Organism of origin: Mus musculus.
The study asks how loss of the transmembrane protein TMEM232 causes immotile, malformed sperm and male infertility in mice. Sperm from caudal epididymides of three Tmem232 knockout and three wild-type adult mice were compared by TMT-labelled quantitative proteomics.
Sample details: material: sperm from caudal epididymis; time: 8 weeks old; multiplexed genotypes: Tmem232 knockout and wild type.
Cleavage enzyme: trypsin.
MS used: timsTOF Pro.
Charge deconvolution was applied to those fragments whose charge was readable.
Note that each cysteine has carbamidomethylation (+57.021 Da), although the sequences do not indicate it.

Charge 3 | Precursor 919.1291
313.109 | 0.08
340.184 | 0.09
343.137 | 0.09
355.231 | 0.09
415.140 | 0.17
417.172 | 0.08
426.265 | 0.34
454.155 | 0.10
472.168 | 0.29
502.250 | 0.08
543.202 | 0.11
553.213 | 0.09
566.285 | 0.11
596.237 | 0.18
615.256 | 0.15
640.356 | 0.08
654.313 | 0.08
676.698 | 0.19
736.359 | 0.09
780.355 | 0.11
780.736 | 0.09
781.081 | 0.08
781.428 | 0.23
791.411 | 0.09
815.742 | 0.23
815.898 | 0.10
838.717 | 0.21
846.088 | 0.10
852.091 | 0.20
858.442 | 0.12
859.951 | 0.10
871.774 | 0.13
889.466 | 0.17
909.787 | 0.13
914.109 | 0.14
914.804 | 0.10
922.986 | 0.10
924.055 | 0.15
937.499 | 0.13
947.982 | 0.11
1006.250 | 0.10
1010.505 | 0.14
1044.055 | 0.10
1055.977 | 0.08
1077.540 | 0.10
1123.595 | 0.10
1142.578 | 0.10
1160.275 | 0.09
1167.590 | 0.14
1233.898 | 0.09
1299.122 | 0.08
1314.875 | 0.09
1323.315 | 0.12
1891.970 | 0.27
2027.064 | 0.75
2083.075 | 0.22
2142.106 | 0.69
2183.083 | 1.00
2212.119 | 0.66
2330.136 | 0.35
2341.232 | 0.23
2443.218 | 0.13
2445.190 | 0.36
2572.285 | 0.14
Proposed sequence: AIQIM[Oxidation]YQNLQQDGLENVHLEQVR (0.90)
Chemical formula: C118H191N35O39S
Monoisotopic mass: 2754.3759 Da
Precursor error: -3.8 ppm
Intensity explained: 25%
Cleavages seen: 8 of 22
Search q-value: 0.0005
Protein: Carboxypeptidase Q (Cpq, Q9WVJ3)
Organism: Mus musculus
Neutral mass: 2754.365 Da
Residues the ladder does not order: A1-Q3, L9-L14, E15-V17, H18-R23
Peak assignments: 426.265 (b4); 736.359 (b6); 781.428 (y6); 889.466 (y15^2); 1010.505 (y17^2); 1123.595 (y9); 1891.970 (y16); 2183.083 (y18); 2330.136 (y19); 2443.218 (y20)